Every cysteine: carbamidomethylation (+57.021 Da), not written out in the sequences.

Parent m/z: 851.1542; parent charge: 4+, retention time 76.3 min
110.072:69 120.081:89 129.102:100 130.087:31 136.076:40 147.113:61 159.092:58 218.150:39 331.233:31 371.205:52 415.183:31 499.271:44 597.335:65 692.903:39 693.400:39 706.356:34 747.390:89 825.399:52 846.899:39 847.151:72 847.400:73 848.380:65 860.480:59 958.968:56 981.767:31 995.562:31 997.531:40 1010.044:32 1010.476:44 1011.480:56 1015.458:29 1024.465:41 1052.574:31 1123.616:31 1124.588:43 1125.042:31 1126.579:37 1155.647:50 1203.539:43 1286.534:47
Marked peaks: 147.113 = y1 | 218.150 = y2 | 331.233 = y3 | 747.390 = y7 | 860.480 = y8 | 997.531 = y9 | 499.271 = y9^2 | 1126.579 = y10 | 958.968 = y17^2 | 371.205 = b3 | 825.399 = b7 | 1011.480 = b8 | 1286.534 = b10 | 1024.465 = b26^3 | 129.102 = y1-H2O | 130.087 = y1-NH3 | 120.081 = b2-NH3^2 | 848.380 = b14-H2O^2 | 846.899 = parent-NH3^4 | 415.183 = internal DLEG | 110.072 = H immonium | 159.092 = W immonium | 847.151 = parent-NH3^4+i | 847.400 = parent-NH3^4+2i
Assignment: VRDPWGNWCDAKDLEGQTFEHLSAEELAK
Estimated confidence: highly likely, 90%
Next best: none found
Monoisotopic mass: 3400.5783 Da; Explained intensity: 68%; Source protein: Deubiquitinase MYSM1 (MYSM1, Q5VVJ2); Organism: Homo sapiens; Neutral mass: 3400.588 Da; Order not fixed by the main ion series: V1-D3, P4-N7, C9-D10, A11-K12, D13-F19, S23-E26

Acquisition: Sample from Homo sapiens. Experimental condition: extract: whole proteome; method: triplex SILAC (light/medium/heavy), basic reversed-phase fractionation, Q Exactive; silac mix: light DMSO, medium lenalidomide 1 uM, heavy lenalidomide 10 uM; fraction: 05. Digestion was done with trypsin. Fragmentation type: HCD.